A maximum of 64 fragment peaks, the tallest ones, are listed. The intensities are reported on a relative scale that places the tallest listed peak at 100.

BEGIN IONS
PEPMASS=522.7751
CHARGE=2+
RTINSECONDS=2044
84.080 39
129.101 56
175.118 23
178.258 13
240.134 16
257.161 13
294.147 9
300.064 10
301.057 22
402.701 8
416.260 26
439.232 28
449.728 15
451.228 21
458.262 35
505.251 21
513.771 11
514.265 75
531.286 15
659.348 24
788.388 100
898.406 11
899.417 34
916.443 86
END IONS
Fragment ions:
- y1, 175.118
- y3, 416.260
- y4, 531.286
- y5, 659.348
- y6, 788.388
- y7, 916.443
- b2, 257.161
- b4, 514.265
- y7-NH3, 899.417
- y7-H2O++, 449.728
- b2-NH3, 240.134
- parent-H2O++, 513.771
- Imm-K-NH3, 84.080
Candidates, best first:
#1 KQEQDQIR, 0.99
Mods: none; Calculated mass: 1043.5360 Da; Intensity explained: 67%; Neutral mass: 1043.536 Da; Residues whose order the peaks leave open: Q6-I7

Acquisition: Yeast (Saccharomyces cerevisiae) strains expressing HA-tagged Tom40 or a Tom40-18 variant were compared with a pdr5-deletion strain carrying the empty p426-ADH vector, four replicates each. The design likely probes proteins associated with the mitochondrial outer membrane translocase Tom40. The sample: organism: Saccharomyces cerevisiae. The protein sample was treated with trypsin for digestion. The experiment used HCD for fragmentation.